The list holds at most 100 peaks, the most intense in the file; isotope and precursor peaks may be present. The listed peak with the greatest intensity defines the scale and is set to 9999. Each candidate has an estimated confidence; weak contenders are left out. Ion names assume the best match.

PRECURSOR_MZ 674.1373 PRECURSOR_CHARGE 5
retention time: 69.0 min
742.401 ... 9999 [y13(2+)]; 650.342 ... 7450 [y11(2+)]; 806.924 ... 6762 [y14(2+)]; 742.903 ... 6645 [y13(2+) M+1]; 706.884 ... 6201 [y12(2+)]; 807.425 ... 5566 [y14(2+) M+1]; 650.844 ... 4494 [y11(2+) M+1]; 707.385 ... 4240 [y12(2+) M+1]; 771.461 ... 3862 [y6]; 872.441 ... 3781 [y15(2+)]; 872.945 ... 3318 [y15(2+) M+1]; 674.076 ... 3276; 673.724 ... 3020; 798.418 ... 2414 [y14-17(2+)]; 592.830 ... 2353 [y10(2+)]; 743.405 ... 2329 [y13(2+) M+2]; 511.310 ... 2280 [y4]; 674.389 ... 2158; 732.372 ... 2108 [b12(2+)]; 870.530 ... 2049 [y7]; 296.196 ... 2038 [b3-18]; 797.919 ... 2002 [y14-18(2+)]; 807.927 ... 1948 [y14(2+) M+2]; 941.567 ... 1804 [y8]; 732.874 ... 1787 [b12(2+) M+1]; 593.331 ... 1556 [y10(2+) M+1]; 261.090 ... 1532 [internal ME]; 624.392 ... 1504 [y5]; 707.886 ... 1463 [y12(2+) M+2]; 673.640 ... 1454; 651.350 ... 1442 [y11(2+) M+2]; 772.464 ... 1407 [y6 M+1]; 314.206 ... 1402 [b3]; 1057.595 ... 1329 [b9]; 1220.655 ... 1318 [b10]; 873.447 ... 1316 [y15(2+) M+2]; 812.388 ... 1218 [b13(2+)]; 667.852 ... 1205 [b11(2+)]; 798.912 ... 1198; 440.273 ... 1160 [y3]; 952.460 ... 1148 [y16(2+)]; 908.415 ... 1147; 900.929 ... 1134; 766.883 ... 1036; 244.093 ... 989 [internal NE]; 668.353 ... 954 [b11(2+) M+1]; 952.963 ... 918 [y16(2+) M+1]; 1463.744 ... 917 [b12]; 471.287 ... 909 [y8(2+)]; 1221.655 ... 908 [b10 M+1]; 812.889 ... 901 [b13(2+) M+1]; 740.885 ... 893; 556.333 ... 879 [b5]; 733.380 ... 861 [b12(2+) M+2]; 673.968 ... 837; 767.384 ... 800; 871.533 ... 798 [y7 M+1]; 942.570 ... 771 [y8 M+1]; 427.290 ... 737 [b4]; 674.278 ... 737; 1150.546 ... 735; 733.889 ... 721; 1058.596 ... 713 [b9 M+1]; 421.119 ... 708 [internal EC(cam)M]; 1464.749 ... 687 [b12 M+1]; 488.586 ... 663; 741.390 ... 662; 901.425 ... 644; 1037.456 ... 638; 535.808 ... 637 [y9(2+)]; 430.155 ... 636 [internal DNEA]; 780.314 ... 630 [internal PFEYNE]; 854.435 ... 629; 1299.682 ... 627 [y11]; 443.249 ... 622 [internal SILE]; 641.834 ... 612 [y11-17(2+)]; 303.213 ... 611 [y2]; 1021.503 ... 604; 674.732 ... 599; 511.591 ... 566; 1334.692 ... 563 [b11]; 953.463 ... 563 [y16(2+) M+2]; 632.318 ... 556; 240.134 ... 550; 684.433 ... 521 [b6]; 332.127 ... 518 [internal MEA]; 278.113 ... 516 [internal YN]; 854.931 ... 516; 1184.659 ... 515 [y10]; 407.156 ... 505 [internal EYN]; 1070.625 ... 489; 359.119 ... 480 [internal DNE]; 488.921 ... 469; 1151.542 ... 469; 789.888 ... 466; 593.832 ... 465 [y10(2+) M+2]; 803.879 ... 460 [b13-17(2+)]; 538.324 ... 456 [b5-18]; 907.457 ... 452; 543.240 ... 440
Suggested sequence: ISILEKPFEYNEC(cam)MEALDNEAVFIAHKR
Estimated probability: 0.99
Alternative assignments: none
Modified residues: carbamidomethylation on C13 | Precursor error: +2.3 ppm | Matched intensity: 82% | Protein: RB-associated KRAB zinc finger protein (RBAK, Q9NYW8) | Position in protein: 198-225 | Species: Homo sapiens | Neutral mass: 3365.650 Da | Residues the ladder does not order: I1-I3, P7-E9, K27-R28

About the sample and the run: The sample derives from Homo sapiens. Conditions of this sample: strain: HEK293T; material: cells; genotype: FLAG-KAP1 overexpression. Protein digestion was performed with trypsin. Note that the data were acquired on Q Exactive with HCD fragmentation.